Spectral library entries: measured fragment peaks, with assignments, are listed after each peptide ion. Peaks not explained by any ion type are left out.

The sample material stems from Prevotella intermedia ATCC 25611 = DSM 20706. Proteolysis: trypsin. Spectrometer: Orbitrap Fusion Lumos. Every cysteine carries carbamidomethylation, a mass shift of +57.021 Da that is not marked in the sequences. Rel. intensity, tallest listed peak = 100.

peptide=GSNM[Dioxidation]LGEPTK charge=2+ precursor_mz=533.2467
84.0807 (4) "imm. K-NH3"
86.0966 (13) "imm. L/I"
87.0555 (20) "imm. N"
117.0663 (13) "a2"
129.1028 (13) "y1-H2O"
130.0868 (10) "y1-NH3"
145.0615 (12) "b2"
147.1134 (26) "y1"
171.1136 (6) "int LG"
199.1085 (7) "int PT"
230.1513 (5) "y2-H2O"
241.0942 (7) "b3-H2O"
248.1612 (9) "y2"
250.0868 (7) "int NM[Dioxidation]-CO"
259.1051 (8) "b3"
277.1222 (4) "int M[Dioxidation]L"
278.0822 (18) "int NM[Dioxidation]"
327.2039 (9) "y3-H2O"
345.2156 (100) "y3"
394.1400 (4) "a4"
404.1237 (4) "b4-H2O"
422.1367 (20) "b4"
456.2484 (11) "y4-H2O"
474.2571 (4) "y4"
531.2806 (90) "y5"
644.3658 (40) "y6"
807.3953 (16) "y7"
921.4393 (14) "y8"
ID confidence: 0.90